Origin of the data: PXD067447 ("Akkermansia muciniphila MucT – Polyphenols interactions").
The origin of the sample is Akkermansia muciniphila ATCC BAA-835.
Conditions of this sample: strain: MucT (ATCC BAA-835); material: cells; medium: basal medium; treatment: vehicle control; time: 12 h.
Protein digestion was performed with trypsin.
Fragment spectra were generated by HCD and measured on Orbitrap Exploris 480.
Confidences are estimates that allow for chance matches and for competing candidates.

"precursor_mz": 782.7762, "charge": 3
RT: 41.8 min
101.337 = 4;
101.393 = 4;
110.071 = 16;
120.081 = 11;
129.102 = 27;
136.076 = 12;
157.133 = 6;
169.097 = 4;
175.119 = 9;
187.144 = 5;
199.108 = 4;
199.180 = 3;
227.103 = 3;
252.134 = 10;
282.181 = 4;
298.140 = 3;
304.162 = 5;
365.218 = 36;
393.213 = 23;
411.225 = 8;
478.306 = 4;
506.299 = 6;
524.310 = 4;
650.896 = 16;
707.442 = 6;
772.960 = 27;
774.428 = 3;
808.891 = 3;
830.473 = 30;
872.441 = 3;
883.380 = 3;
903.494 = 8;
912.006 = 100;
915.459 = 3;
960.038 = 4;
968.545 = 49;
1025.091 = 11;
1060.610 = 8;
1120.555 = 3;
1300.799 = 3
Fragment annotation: [(175.119, "y1 +R"), (1300.799, "y11"), (650.896, "y11²⁺"), (707.442, "y12²⁺ +L"), (772.960, "y13²⁺ +M"), (830.473, "y14²⁺ +D"), (912.006, "y15²⁺ +Y"), (968.545, "y16²⁺ +I"), (1025.091, "y17²⁺ +L"), (1060.610, "y18²⁺ +A"), (227.103, "b2 +EP"), (298.140, "b3 +A"), (411.225, "b4 +L"), (524.310, "b5 +I"), (903.494, "y15-NH3²⁺"), (960.038, "y16-NH3²⁺"), (393.213, "b4-H2O"), (506.299, "b5-H2O"), (199.108, "a2"), (169.097, "int PA"), (282.181, "int PAL"), (120.081, "immonium F"), (136.076, "immonium Y")]
Possible identities:
* EPALIYDMLPAKFTALQLRR [90%]
Mods: none
Monoisotopic mass: 2345.2930 Da
Precursor mass error: +5.9 ppm
Share of listed intensity explained: 72%
Bond coverage: 9 of 19
From protein: NUDIX hydrolase (Amuc_0278, B2UMR4)
Protein's organism: Akkermansia muciniphila
Observed mass: 2345.307 Da
Order not shown by the fragments: E1-P2, P10-R19